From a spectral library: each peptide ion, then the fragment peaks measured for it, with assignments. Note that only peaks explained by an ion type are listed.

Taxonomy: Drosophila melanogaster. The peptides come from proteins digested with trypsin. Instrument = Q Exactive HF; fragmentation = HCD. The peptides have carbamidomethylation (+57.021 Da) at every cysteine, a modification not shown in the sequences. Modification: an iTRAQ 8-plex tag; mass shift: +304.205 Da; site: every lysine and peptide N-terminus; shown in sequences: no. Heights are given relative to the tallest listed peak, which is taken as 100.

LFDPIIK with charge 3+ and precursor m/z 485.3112
'183.15' '55' <internal-PI-CO>
'211.14' '13' <internal-PI>
'263.10' '12' <internal-FD>
'305.21' '26' <whole tag>
'390.29' '15' <a1>
'418.29' '70' <b1>
'451.31' '85' <y1>
'537.36' '4' <a2>
'564.39' '60' <y2>
'680.38' '100' <b3>
'777.43' '7' <b4>
Certainty: 95%